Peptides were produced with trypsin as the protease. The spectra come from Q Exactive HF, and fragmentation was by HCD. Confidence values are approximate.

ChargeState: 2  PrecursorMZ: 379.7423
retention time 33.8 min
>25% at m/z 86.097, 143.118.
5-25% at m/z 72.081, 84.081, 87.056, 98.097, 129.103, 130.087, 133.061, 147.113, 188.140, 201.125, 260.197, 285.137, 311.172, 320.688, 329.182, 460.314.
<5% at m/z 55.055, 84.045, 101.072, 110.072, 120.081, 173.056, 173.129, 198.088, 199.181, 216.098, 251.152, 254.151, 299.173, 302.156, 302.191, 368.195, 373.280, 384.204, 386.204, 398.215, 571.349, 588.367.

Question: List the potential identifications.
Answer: {"GLQSLLK": "98%"}

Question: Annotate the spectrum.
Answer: 147.113 -> y1 +K; 260.197 -> y2 +L; 373.280 -> y3 +L; 460.314 -> y4 +S; 588.367 -> y5 +Q; 299.173 -> b3 +GLQ; 386.204 -> b4 +S; 129.103 -> y1-H2O; 130.087 -> y1-NH3; 571.349 -> y5-NH3; 368.195 -> b4-H2O; 143.118 -> a2; 173.129 -> int. SL-CO; 198.088 -> int. QS-H2O; 201.125 -> int. SL; 216.098 -> int. QS; 311.172 -> int. LQS-H2O; 329.182 -> int. LQS; 84.045 -> Imm-Q-NH3; 84.081 -> Imm-K-NH3; 86.097 -> Imm-L/I; 101.072 -> Imm-Q

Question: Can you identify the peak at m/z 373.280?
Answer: Ion: y3. m/z: 373.280. Corresponds to the last 3 residues (LLK), charge 1+.

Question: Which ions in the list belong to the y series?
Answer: y1, y2, y3, y4 and y5.